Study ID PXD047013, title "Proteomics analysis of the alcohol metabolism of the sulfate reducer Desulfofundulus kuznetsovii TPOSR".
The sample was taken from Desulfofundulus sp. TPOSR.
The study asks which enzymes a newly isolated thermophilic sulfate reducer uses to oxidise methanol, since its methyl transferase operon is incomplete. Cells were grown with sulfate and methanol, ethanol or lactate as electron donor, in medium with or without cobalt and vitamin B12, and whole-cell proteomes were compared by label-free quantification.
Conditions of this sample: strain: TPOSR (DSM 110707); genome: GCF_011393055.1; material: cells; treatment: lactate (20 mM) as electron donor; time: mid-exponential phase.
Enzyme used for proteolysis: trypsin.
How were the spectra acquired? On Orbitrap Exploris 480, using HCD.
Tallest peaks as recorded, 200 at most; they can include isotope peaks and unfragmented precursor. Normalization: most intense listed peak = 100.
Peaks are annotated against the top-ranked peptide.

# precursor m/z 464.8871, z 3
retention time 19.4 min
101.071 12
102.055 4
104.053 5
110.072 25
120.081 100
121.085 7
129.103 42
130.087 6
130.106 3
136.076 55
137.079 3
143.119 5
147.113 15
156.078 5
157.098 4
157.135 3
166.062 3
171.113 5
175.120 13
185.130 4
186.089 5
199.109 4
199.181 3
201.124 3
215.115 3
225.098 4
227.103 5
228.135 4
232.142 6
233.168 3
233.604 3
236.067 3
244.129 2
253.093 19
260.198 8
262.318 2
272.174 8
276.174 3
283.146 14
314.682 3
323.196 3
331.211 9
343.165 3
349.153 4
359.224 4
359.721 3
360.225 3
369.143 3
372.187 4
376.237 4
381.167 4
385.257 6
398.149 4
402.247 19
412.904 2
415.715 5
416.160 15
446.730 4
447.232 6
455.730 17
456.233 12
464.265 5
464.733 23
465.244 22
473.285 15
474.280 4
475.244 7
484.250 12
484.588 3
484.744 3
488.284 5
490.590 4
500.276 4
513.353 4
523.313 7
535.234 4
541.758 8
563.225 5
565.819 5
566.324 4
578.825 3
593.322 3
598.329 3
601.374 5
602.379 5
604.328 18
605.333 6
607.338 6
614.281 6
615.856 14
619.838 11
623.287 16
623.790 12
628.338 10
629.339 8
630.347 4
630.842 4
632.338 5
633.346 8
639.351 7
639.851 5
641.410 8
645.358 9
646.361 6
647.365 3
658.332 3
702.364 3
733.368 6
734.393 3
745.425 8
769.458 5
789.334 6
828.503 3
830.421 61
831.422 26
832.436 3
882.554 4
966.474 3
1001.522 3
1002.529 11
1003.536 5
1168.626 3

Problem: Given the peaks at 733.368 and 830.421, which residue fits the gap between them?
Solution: The difference is 97.053, which corresponds to proline (P), residue mass 97.053.

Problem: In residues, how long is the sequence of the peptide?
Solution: A total of 12 residues.

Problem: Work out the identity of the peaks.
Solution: {"175.120": "y1 +R", "232.142": "y2 +G", "331.211": "y3 +V", "402.247": "y4 +A", "473.285": "y5 +A", "604.328": "y6 +M", "733.368": "y7 +E", "830.421": "y8 +P", "415.715": "y8²⁺", "484.250": "y9²⁺ +H", "541.758": "y10²⁺ +D", "623.287": "y11²⁺ +Y", "563.225": "b4", "789.334": "b6 +PE", "215.115": "y2-NH3", "475.244": "y9-H2O²⁺", "614.281": "y11-H2O²⁺", "283.146": "a2", "535.234": "a4", "129.103": "int VG-CO", "143.119": "int AV-CO", "157.098": "int VG", "171.113": "int AV", "199.109": "int PE-CO", "225.098": "int DH-CO", "227.103": "int PE", "228.135": "int AVG", "253.093": "int DH", "416.160": "int YDH", "102.055": "imm(E)", "104.053": "imm(M)", "110.072": "imm(H)", "120.081": "imm(F)", "136.076": "imm(Y)", "121.085": "imm(F) M+1", "130.106": "int VG-CO M+1", "137.079": "imm(Y) M+1", "605.333": "y6 M+1", "623.790": "y11²⁺ M+1", "831.422": "y8 M+1"}

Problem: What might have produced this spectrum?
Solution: FYDHPEMAAVGR
Confidence: 99%

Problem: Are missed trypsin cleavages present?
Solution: Missed sites: 0.

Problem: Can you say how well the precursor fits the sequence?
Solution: m/z (calc) = 464.8837; error = +7.3 ppm.

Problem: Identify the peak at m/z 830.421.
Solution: The ion at m/z 830.421 is y8, corresponding to the last 8 residues (PEMAAVGR), charge 1+.